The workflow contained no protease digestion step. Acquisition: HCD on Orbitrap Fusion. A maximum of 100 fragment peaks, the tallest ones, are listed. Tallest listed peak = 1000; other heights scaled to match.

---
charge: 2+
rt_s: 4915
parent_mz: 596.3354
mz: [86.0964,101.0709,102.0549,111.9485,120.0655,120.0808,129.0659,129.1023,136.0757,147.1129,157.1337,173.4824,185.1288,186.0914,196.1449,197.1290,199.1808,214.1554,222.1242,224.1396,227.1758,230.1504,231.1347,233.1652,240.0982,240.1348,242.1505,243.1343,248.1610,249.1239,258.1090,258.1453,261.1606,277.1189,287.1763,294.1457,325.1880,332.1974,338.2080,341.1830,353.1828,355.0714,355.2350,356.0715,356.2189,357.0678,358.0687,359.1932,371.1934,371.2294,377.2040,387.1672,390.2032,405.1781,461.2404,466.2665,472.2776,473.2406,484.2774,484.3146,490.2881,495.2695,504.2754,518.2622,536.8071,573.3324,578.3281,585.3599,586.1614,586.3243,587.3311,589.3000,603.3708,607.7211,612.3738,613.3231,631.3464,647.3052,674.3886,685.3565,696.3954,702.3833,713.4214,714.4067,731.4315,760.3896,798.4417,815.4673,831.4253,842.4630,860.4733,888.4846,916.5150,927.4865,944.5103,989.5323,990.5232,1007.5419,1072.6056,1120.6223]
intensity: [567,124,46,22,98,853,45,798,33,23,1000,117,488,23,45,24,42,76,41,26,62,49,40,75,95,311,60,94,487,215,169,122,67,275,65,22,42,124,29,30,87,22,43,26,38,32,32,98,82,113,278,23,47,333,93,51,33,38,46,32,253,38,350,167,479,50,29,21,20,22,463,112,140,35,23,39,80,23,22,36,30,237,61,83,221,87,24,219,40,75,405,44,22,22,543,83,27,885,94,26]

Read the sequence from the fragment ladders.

Taking the precursor at m/z 596.3354 with its charge of 2+, we get a neutral mass of 1190.656 Da.

We read the y series from the C-terminus, starting from water plus a proton (19.018):
y1 120.0655: +101.0477 = T
y2 248.1610: +128.0955 = K
y3 377.2040: +129.0430 = E
y4 490.2881: +113.0841 = L/I
y5 603.3708: +113.0827 = L/I
y6 731.4315: +128.0607 = Q
y7 860.4733: +129.0418 = E
y8 1007.5419: +147.0686 = F
y9 1120.6223: +113.0804 = L/I
How far from the last y ion to MH+? 71.04 = A

b ladder (N-terminus first), start = proton (1.007):
b2 185.1288: +184.1215 = maybe A + L/I; order not shown
b3 332.1974: +147.0686 = F
b4 461.2404: +129.0430 = E
b5 589.3000: +128.0596 = Q
b6 702.3833: +113.0833 = L/I
b7 815.4673: +113.0840 = L/I
b8 944.5103: +129.0430 = E
b9 1072.6056: +128.0953 = K
End of the b ladder to MH+ - H2O: 101.05 = T

Matched to ALFEQILEKT, 1190.655 Da calc. The steps do not tell L from I, so the letters chosen there are not shown by the ladders.

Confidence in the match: 99%
Peak labels:
- 157.1337: a2
- 1007.5419: y8
- 120.0808: F immonium
- 86.0964: L/I immonium
- 944.5103: b8
- 185.1288: b2
- 248.1610: y2
- 536.8071: b9²⁺
- 587.3311: prec-H2O²⁺
- 860.4733: y7
- 504.2754: y8²⁺
- 405.1781: internal FEQ
- 240.1348: internal EK-H2O
- 377.2040: y3
- 277.1189: internal FE
- 490.2881: y4
- 702.3833: b6
- 731.4315: y6
- 815.4673: b7
- 249.1239: internal FE-CO
- 258.1090: internal EQ
- 518.2622: internal LFEQ
- 603.3708: y5
- 101.0709: Q immonium
- 332.1974: b3
- 258.1453: internal EK
- 371.2294: internal LEK
- 589.3000: b5
- 359.1932: y3-H2O
- 120.0655: y1
- 240.0982: internal EQ-H2O
- 1072.6056: b9
- 243.1343: internal LE
- 461.2404: b4
- 353.1828: internal EQI-H2O
- 714.4067: y6-NH3
- 989.5323: y8-H2O
- 371.1934: internal EQI
- 214.1554: internal QI-CO
- 842.4630: y7-H2O
- 233.1652: internal LF-CO
- 261.1606: internal LF
- 227.1758: internal IL
- 713.4214: y6-H2O
- 242.1505: internal QI
- 230.1504: y2-H2O
- 390.2032: internal LFE
- 102.0549: y1-H2O
- 484.2774: internal EQIL
- 355.2350: internal QIL
- 199.1808: internal IL-CO
- 231.1347: y2-NH3
- 356.2189: internal ILE
- 495.2695: y8-H2O²⁺
- 685.3565: b6-NH3
- 472.2776: y4-H2O
- 484.3146: internal ILEK
- 338.2080: internal ILE-H2O
- 990.5232: y8-NH3
- 1120.6223: y9
- 798.4417: b7-NH3
- 387.1672: internal FEQ-H2O
- 927.4865: b8-NH3
- 916.5150: a8
- 674.3886: a6
- 585.3599: y5-H2O